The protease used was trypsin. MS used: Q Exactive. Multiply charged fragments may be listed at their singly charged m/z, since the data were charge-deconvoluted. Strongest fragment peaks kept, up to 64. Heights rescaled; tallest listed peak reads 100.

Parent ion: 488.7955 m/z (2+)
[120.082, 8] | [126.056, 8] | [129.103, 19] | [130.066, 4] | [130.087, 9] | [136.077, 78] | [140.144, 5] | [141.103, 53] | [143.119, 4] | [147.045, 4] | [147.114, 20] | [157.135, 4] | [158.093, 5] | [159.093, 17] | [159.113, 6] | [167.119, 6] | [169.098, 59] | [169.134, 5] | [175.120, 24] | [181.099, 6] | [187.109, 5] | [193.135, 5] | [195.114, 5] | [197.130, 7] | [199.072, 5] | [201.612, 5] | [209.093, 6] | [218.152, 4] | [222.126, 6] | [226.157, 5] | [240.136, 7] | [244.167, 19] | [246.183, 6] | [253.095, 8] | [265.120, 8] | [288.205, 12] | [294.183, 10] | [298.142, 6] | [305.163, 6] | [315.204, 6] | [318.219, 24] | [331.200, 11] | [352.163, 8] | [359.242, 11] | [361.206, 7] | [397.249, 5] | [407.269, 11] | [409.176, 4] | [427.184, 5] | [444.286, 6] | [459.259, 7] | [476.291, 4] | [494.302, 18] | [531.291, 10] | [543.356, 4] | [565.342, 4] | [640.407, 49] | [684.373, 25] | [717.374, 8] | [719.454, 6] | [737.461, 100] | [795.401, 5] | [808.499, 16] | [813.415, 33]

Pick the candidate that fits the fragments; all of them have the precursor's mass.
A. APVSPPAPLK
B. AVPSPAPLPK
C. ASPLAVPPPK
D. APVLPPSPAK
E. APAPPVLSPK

Candidate E. b and y ions that find a matching peak: 3 for A, 2 for B, 2 for C, 5 for D and 10 for E.

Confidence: confident, 99%
Annotated peaks: y1-H2O 129.103, y1-NH3 130.087, a2 141.103, y1 147.114, PP-CO internal 167.119, b2 169.098, PV-CO internal 169.134, PP internal 195.114, PV internal 197.130, b3-H2O 222.126, y2-H2O 226.157, b3 240.136, y2 244.167, PPV internal 294.183, y3 331.200, PVLS internal 397.249, PPVL internal 407.269, y4 444.286, PPVLS internal 494.302, y5 543.356, y6 640.407, y7-H2O 719.454, y7 737.461, y8 808.499